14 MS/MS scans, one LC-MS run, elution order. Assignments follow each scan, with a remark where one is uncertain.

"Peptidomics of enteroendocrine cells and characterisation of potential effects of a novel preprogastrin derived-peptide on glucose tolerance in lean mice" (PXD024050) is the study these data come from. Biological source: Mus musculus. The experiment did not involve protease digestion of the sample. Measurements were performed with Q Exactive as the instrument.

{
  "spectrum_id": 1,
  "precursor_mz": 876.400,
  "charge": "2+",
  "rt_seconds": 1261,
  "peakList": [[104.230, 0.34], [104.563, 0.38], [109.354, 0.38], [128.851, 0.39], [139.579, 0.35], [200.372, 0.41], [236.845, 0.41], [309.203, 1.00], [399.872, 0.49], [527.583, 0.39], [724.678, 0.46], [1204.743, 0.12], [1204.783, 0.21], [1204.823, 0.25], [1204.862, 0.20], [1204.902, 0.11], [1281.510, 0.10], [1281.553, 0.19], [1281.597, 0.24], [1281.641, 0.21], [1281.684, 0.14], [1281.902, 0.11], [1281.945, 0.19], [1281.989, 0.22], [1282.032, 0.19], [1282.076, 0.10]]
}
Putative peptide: unidentified

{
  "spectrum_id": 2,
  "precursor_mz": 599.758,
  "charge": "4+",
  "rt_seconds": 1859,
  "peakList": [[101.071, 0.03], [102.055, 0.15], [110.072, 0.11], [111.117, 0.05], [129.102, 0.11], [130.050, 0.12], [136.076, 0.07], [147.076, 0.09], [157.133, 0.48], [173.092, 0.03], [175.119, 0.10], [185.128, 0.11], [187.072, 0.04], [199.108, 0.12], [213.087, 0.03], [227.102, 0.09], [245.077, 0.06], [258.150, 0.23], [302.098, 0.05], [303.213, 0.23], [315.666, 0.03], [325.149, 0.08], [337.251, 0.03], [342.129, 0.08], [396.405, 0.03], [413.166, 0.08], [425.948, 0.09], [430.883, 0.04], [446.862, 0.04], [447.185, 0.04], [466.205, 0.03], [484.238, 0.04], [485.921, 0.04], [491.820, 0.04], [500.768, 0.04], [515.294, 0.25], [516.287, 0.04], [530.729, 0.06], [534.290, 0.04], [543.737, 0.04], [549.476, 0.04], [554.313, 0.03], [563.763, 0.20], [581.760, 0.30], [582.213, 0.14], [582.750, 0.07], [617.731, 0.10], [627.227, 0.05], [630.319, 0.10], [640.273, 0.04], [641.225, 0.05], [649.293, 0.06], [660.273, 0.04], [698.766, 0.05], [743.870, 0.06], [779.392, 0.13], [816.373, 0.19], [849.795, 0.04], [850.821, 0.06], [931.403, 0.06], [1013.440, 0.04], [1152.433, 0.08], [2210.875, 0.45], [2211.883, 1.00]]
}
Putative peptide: AIPEDAVHEDSGDEDGEDPDKR
How sure: 90%
Alternative assignments: none
Fragment matches:
- 102.06: immonium E
- 110.07: immonium H
- 157.13: a2
- 175.12: y1
- 185.13: b2
- 187.07: internal DA
- 199.11: internal PE-CO
- 213.09: internal DP
- 227.10: internal PE
- 245.08: internal ED
- 258.15: y4++
- 302.10: internal GDE
- 303.21: y2
- 315.67: y5++
- 342.13: internal PED
- 413.17: internal PEDA
- 466.21: y8++
- 515.29: y4
- 530.73: y9++
- 630.32: y5
- 649.29: internal PEDAVH
- 660.27: y12++
- 816.37: y7
- 850.82: y15++
- 931.40: y8
- 2211.88: y20

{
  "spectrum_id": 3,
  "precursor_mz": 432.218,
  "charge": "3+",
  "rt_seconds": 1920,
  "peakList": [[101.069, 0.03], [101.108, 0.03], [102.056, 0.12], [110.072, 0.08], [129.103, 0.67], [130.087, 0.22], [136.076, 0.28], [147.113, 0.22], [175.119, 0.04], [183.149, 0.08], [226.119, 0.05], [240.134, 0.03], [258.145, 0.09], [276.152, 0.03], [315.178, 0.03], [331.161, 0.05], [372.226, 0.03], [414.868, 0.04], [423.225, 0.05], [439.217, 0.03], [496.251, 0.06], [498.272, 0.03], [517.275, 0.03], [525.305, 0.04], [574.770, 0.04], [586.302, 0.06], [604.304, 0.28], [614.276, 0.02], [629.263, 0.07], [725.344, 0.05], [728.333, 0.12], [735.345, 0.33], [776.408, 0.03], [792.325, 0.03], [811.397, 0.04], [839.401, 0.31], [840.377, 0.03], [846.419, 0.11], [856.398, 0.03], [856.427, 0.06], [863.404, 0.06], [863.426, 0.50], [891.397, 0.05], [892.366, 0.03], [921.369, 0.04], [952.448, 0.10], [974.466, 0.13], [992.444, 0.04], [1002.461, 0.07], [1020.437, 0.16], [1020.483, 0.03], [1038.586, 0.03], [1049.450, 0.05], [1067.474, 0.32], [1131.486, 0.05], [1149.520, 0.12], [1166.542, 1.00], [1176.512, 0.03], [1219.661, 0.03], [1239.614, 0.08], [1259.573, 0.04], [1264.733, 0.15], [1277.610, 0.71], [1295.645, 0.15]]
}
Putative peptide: KVDRNENYEK
How sure: 98%
Alternative assignments: none
Fragment matches:
- 101.11: a1
- 102.06: immonium E
- 129.10: y1-H2O
- 130.09: y1-NH3
- 136.08: immonium Y
- 147.11: y1
- 258.15: y2-H2O
- 276.15: y2
- 439.22: y3
- 574.77: b9++
- 839.40: b7-NH3
- 856.43: b7
- 952.45: y7
- 1002.46: b8-NH3
- 1067.47: y8
- 1149.52: y9-NH3
- 1166.54: y9

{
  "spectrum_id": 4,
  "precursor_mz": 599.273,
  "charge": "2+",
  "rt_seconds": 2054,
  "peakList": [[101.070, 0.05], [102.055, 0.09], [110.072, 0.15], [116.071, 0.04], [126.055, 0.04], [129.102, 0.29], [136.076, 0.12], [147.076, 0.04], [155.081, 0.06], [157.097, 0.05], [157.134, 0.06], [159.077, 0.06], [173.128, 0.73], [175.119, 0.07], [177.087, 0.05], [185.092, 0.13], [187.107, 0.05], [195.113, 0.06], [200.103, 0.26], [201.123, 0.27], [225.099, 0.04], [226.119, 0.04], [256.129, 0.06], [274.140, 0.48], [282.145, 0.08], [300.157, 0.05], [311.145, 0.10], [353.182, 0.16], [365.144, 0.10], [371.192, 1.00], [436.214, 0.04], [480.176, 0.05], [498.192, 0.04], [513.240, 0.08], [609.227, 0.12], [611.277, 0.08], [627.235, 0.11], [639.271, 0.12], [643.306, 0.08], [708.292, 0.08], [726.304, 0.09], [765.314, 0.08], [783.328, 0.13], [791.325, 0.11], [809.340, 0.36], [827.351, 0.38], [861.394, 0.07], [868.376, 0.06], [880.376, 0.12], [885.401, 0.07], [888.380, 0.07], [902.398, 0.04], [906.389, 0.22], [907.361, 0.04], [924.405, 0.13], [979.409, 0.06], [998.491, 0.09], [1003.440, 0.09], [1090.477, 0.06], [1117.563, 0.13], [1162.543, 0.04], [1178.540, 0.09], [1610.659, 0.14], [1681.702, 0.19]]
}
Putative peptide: SLEGDHSTPPSA
How sure: 99%
Alternative assignments: none
Fragment matches:
- 102.06: immonium E
- 110.07: immonium H
- 157.10: internal PS-CO
- 159.08: y2-H2O
- 173.13: a2
- 177.09: y2
- 185.09: internal PS
- 195.11: internal PP
- 201.12: b2
- 225.10: internal HS
- 256.13: y3-H2O
- 274.14: y3
- 282.15: internal PPS
- 300.16: internal LEG
- 353.18: y4-H2O
- 371.19: y4
- 611.28: a6
- 639.27: b6
- 708.29: b7-H2O
- 726.30: b7
- 809.34: b8-H2O
- 827.35: b8
- 868.38: y9
- 906.39: b9-H2O
- 924.41: b9
- 979.41: y10-H2O
- 1003.44: b10-H2O
- 1090.48: b11-H2O

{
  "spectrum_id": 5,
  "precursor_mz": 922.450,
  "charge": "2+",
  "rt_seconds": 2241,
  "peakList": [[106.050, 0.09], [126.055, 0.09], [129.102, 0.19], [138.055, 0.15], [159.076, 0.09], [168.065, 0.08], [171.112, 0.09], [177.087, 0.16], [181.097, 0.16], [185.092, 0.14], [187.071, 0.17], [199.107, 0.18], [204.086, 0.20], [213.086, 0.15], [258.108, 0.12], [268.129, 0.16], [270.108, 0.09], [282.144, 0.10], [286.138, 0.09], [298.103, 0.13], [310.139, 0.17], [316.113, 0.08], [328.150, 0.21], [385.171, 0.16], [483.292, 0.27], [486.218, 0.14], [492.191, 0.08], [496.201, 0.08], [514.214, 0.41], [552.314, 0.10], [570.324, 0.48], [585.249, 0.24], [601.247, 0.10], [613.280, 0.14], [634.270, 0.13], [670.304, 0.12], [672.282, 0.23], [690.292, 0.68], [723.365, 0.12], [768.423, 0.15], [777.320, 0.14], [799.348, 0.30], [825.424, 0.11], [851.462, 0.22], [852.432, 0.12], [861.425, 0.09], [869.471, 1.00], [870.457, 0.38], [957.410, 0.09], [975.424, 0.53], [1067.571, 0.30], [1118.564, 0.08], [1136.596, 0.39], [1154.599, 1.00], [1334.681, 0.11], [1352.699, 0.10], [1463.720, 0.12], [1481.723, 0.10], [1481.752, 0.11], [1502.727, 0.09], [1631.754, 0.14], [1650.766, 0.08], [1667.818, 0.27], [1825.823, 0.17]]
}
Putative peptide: KPASVSPTTPTSPTEGEAS
How sure: 99%
Alternative assignments: none
Fragment matches:
- 106.05: y1
- 159.08: y2-H2O
- 171.11: internal PT-CO
- 177.09: y2
- 181.10: internal PT-H2O
- 185.09: internal SP
- 187.07: internal EG
- 199.11: internal PT
- 258.11: internal GEA
- 268.13: internal SPT-H2O
- 286.14: internal SPT
- 298.10: internal EGE-H2O
- 310.14: internal PTE-H2O
- 316.11: internal EGE
- 328.15: internal PTE
- 385.17: internal PTEG
- 483.29: b5
- 492.19: y5
- 514.21: internal PTEGE
- 552.31: b6-H2O
- 570.32: b6
- 585.25: internal PTEGEA
- 613.28: internal PTSPTE
- 672.28: y7-H2O
- 690.29: y7
- 768.42: b8
- 777.32: y8
- 851.46: b9-H2O
- 869.47: b9
- 957.41: y10-H2O
- 975.42: y10
- 1067.57: b11
- 1136.60: b12-H2O
- 1154.60: b12
- 1334.68: b14-H2O
- 1352.70: b14
- 1463.72: b15-H2O
- 1481.75: b15
- 1650.77: b17-NH3
- 1667.82: b17

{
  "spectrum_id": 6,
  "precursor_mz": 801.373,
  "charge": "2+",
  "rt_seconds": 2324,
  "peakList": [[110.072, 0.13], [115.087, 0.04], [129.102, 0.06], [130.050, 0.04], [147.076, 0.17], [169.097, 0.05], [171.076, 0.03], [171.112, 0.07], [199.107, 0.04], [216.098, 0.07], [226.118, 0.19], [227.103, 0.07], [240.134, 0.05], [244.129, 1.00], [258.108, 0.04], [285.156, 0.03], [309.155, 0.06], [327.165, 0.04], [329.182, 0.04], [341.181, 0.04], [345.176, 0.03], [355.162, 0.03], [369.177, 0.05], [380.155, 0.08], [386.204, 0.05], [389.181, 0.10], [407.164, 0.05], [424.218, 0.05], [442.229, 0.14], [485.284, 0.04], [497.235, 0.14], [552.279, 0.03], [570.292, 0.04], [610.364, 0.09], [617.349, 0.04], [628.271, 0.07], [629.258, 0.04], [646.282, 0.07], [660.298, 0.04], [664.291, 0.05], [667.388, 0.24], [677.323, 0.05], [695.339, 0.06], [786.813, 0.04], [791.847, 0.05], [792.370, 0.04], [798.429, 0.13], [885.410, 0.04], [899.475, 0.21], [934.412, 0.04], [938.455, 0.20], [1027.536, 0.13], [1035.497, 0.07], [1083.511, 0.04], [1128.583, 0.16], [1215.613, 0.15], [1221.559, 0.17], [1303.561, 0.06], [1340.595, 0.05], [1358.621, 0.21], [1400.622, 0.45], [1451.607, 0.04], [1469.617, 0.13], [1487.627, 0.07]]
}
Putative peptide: SSTPQYPAAEQPTPQ
How sure: 90%
Alternative assignments: none
Fragment matches:
- 130.05: y1-NH3
- 147.08: y1
- 226.12: y2-H2O
- 227.10: y2-NH3
- 240.13: internal PAA
- 244.13: y2
- 258.11: b3-H2O
- 327.17: y3-H2O
- 345.18: y3
- 355.16: b4-H2O
- 369.18: internal PAAE
- 389.18: internal PQY
- 424.22: y4-H2O
- 442.23: y4
- 497.24: internal PAAEQ
- 552.28: y5-H2O
- 570.29: y5
- 646.28: b6-H2O
- 664.29: b6
- 792.37: precursor-H2O++
- 885.41: b9-H2O
- 938.46: y9
- 1083.51: y10-H2O
- 1358.62: b13

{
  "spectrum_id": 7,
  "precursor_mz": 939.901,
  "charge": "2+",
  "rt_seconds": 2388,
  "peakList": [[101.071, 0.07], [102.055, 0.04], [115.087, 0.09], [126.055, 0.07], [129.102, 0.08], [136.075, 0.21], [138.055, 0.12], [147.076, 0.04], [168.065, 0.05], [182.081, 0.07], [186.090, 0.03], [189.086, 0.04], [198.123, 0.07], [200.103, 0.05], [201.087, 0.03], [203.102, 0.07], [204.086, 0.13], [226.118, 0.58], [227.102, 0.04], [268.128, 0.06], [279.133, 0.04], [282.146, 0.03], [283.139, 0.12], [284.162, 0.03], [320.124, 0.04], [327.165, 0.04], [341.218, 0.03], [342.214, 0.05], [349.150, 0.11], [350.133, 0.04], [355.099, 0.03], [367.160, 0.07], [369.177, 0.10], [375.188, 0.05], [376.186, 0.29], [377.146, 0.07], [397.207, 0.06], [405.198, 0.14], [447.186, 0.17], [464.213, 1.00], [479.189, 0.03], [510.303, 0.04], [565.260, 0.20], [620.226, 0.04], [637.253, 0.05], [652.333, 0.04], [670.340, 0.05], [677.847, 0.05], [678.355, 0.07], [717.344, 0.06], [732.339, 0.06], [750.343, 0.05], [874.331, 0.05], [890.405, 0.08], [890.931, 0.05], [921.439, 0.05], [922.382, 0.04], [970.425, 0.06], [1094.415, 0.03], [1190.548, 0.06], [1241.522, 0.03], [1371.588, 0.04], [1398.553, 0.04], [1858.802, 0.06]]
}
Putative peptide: SSYGNQGSQGYGQTPQGY
How sure: 90%
Alternative assignments: none
Fragment matches:
- 101.07: immonium Q
- 136.08: immonium Y
- 147.08: a2
- 182.08: y1
- 283.14: internal PQG
- 320.12: b3-H2O
- 327.17: internal QTP
- 349.15: y3-H2O
- 350.13: y3-NH3
- 367.16: y3
- 377.15: b4-H2O
- 447.19: y4-NH3
- 464.21: y4
- 565.26: y5
- 620.23: b6-NH3
- 637.25: b6
- 750.34: y7
- 970.43: y9
- 1398.55: b14-NH3

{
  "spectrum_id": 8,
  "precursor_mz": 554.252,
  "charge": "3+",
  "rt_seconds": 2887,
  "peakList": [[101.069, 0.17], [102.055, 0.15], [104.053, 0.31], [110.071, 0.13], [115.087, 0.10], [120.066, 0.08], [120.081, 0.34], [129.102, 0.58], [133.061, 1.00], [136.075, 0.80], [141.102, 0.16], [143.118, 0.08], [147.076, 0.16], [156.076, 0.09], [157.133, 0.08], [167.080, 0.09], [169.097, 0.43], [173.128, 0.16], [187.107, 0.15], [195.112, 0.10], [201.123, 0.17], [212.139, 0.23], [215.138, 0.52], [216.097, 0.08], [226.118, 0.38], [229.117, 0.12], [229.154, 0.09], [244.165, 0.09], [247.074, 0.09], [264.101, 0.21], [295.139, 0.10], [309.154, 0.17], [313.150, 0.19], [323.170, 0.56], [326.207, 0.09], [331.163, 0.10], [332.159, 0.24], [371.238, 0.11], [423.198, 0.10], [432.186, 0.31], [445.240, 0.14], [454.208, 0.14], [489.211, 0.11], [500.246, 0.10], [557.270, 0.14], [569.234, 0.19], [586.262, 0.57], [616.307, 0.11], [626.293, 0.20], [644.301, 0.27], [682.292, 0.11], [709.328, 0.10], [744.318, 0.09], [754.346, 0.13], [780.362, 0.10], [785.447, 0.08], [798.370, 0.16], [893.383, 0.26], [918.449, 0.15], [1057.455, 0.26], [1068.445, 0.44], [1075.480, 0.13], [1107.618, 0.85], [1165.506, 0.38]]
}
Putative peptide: PAYPAGSPGYNPPQMN
How sure: 99%
Alternative assignments: none
Fragment matches:
- 101.07: immonium Q
- 104.05: immonium M
- 133.06: y1
- 136.08: immonium Y
- 141.10: a2
- 169.10: b2
- 216.10: internal AGS
- 226.12: internal PAG
- 247.07: y2-NH3
- 264.10: y2
- 309.15: internal NPP
- 313.15: internal PAGS
- 323.17: internal PPQ
- 332.16: b3
- 432.19: internal PGYN
- 454.21: internal PPQM
- 489.21: y4
- 500.25: b5
- 557.27: b6
- 569.23: y5-NH3
- 586.26: y5
- 616.31: a7
- 626.29: b7-H2O
- 644.30: b7
- 780.36: b9-H2O
- 798.37: b9
- 1075.48: b11

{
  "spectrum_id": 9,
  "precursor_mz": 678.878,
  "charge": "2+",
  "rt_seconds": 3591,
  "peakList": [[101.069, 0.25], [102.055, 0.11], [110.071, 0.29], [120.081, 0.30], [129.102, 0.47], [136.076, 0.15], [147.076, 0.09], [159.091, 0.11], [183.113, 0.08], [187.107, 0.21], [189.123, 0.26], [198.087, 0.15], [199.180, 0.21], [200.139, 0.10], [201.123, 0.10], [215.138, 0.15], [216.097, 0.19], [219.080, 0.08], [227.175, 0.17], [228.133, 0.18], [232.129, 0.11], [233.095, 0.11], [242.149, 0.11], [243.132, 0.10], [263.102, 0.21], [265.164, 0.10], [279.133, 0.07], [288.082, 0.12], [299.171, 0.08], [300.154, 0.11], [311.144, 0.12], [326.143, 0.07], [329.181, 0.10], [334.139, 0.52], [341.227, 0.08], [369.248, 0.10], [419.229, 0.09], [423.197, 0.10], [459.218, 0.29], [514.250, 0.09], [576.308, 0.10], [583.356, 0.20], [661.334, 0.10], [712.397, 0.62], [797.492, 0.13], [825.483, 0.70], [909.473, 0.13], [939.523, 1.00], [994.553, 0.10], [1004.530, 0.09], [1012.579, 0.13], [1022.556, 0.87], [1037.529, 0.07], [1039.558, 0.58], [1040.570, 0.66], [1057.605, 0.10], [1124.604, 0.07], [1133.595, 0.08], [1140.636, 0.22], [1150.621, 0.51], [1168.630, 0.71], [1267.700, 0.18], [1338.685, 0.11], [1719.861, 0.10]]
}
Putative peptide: LARIEELNTQVA
How sure: 99%
Alternative assignments: none
Fragment matches:
- 102.06: immonium E
- 189.12: y2
- 198.09: internal NT-H2O
- 200.14: internal LN-CO
- 215.14: internal IE-CO
- 216.10: internal NT
- 228.13: internal LN
- 243.13: internal IE
- 299.17: y3-H2O
- 300.15: y3-NH3
- 329.18: internal LNT
- 341.23: b3
- 576.31: b10-NH3++
- 583.36: b5
- 712.40: b6
- 825.48: b7
- 939.52: b8
- 1012.58: a9
- 1022.56: b9-H2O
- 1040.57: b9
- 1140.64: a10
- 1150.62: b10-H2O
- 1168.63: b10
- 1267.70: b11

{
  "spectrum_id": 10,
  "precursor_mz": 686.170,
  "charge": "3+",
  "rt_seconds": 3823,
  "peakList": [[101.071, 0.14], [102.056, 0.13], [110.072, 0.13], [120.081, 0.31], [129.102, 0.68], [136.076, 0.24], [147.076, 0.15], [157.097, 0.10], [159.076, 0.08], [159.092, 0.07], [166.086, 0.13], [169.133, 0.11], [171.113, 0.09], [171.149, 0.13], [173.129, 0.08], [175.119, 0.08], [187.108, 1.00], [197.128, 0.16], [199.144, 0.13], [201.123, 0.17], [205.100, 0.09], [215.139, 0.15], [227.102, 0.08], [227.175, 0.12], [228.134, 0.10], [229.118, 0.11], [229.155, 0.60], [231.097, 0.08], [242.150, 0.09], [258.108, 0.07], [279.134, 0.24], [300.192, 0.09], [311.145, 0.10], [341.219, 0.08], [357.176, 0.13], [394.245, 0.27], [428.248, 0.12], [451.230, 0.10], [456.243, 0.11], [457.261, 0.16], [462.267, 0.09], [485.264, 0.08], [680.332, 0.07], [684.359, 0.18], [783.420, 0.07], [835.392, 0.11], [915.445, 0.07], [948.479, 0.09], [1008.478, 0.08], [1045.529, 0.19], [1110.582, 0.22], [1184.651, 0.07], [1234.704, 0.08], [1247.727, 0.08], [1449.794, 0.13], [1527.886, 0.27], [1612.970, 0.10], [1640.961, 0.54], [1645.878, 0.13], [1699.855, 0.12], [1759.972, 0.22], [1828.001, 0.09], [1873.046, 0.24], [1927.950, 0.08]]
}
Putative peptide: not identified

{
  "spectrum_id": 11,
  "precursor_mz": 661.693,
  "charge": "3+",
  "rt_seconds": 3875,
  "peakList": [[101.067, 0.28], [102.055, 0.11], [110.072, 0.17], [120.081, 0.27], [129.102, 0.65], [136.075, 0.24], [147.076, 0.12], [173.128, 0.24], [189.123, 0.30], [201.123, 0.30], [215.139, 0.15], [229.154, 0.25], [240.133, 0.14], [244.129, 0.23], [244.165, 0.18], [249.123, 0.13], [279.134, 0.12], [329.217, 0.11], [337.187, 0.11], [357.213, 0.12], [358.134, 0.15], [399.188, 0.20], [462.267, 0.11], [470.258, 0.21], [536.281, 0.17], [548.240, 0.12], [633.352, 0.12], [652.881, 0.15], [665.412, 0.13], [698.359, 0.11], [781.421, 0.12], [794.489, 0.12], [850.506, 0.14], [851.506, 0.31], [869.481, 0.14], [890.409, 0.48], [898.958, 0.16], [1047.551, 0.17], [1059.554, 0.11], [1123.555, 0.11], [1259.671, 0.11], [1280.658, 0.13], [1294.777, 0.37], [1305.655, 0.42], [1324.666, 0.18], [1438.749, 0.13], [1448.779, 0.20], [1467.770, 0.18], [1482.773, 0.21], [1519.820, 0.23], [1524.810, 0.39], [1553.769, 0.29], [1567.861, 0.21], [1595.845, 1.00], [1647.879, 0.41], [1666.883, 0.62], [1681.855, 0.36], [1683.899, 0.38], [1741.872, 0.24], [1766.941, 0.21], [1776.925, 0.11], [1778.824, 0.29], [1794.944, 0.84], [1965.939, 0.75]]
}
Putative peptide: ISGVIARGDKDFPPAAAQVA
How sure: 90%
Alternative assignments: none
Fragment matches:
- 120.08: immonium F
- 173.13: a2
- 189.12: y2
- 201.12: b2
- 240.13: b3-H2O
- 244.13: internal SGV
- 329.22: a4
- 337.19: internal PPAA
- 357.21: b4
- 536.28: internal PPAAAQ
- 869.48: b9
- 1259.67: b12
- 1524.81: b15
- 1567.86: a16
- 1595.85: b16
- 1666.88: b17
- 1766.94: a18
- 1776.93: b18-H2O
- 1794.94: b18

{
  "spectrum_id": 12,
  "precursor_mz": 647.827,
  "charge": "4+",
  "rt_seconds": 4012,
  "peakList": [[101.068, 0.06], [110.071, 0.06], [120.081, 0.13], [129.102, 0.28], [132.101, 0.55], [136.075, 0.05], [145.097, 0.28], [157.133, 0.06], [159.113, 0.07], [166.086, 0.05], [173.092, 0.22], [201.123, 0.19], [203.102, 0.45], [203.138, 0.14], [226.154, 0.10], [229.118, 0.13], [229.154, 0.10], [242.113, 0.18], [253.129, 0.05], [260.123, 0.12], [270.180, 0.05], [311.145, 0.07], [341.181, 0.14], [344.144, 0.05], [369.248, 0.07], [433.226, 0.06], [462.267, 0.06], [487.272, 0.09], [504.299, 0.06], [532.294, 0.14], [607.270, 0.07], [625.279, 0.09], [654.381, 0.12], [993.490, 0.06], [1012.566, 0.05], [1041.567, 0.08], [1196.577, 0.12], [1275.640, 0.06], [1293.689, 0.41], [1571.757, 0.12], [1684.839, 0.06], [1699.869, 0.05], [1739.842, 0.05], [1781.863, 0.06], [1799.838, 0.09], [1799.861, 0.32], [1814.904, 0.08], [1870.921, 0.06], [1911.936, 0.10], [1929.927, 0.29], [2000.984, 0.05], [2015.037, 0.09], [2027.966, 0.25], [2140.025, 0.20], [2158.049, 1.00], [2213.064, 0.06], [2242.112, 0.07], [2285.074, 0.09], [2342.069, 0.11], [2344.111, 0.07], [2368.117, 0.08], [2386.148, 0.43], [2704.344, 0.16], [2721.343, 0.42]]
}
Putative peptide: TASVPKVETVKSDNKDDDIDIDAI
How sure: 90%
Alternative assignments: none
Fragment matches:
- 132.10: y1
- 145.10: a2
- 173.09: b2
- 201.12: internal TV
- 203.14: y2
- 226.15: internal PK
- 229.12: internal VE
- 242.11: b3-H2O
- 260.12: b3
- 341.18: b4-H2O
- 344.14: internal DDI
- 654.38: internal PKVETV
- 1012.57: b10
- 1699.87: b16
- 1814.90: b17
- 1911.94: b18-H2O
- 1929.93: b18
- 2140.03: b20-H2O
- 2158.05: b20
- 2213.06: y20-NH3
- 2386.15: b22

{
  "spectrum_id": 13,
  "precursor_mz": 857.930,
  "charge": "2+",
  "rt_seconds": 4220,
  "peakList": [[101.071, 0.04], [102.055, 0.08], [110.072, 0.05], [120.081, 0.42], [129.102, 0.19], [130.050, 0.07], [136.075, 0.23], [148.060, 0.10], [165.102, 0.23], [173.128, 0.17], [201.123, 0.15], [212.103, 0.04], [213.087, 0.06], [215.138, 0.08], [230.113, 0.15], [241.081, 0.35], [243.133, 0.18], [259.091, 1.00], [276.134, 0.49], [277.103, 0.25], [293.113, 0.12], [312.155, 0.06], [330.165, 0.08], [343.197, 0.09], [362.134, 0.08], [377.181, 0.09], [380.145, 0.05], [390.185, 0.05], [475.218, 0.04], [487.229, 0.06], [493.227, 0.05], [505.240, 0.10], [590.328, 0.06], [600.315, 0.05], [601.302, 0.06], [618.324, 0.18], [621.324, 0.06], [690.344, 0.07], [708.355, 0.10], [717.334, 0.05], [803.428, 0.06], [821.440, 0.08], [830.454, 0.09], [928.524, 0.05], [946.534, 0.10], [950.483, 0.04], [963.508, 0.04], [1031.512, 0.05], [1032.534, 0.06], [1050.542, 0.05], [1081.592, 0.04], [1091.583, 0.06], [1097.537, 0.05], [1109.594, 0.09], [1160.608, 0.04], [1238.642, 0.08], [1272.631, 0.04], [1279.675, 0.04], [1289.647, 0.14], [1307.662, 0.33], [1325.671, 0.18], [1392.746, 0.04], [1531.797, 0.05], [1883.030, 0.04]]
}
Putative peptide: FQTQIKSLYESIEE
How sure: 99%
Alternative assignments: none
Fragment matches:
- 101.07: immonium Q
- 102.06: immonium E
- 120.08: immonium F
- 130.05: y1-H2O
- 136.08: immonium Y
- 148.06: y1
- 173.13: internal SL-CO
- 201.12: internal SL
- 212.10: internal QT-H2O
- 215.14: internal IE-CO
- 230.11: internal QT
- 243.13: internal IE
- 259.09: y2-H2O
- 276.13: b2
- 277.10: y2
- 293.11: internal YE
- 312.16: internal ESI-H2O
- 330.17: internal ESI
- 343.20: internal TQI
- 362.13: internal YES-H2O
- 377.18: b3
- 380.15: internal YES
- 390.19: y3
- 487.23: b4-H2O
- 493.23: internal SLYE
- 505.24: b4
- 590.33: a5
- 600.32: b5-H2O
- 601.30: b5-NH3
- 618.32: b5
- 928.52: b8-H2O
- 946.53: b8
- 1091.58: b9-H2O
- 1097.54: y9
- 1109.59: b9
- 1238.64: b10
- 1307.66: b11-H2O
- 1325.67: b11

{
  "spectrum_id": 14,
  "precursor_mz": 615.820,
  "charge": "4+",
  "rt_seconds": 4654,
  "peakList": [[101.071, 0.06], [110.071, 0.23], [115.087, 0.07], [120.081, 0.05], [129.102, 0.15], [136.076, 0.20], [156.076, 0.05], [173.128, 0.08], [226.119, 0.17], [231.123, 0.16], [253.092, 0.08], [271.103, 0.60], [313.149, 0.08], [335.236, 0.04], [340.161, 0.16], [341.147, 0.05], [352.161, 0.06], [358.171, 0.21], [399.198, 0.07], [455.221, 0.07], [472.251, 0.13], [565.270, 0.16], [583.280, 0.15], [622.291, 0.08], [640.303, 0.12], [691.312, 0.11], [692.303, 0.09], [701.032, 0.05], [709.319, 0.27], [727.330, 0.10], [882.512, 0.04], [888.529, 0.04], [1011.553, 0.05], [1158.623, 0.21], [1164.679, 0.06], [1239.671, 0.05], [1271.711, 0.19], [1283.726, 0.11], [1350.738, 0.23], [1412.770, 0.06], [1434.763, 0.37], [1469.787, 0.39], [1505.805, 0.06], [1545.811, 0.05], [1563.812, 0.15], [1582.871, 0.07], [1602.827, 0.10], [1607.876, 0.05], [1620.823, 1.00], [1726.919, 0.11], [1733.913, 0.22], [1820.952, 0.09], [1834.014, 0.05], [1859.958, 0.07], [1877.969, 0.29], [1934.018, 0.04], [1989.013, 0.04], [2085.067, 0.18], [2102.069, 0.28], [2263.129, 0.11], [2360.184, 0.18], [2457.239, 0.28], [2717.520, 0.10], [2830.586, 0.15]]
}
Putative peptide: QTGAPQGSLGEYLFERLTLKHD
How sure: 99%
Alternative assignments: none
Fragment matches:
- 101.07: a1
- 110.07: immonium H
- 120.08: immonium F
- 136.08: immonium Y
- 226.12: internal PQ
- 253.09: y2-H2O
- 271.10: y2
- 340.16: b4-H2O
- 341.15: b4-NH3
- 358.17: b4
- 399.20: y3
- 455.22: b5
- 565.27: b6-H2O
- 583.28: b6
- 622.29: b7-H2O
- 640.30: b7
- 709.32: b8-H2O
- 727.33: b8
- 882.51: y7
- 1011.55: y8
- 1158.62: y9
- 1271.71: y10
- 1434.76: y11
- 1545.81: y12-H2O
- 1563.81: y12
- 1602.83: y13-H2O
- 1620.82: y13
- 1733.91: y14
- 1820.95: y15
- 1859.96: y16-H2O
- 1877.97: y16
- 1989.01: y17-NH3
- 2085.07: y18-H2O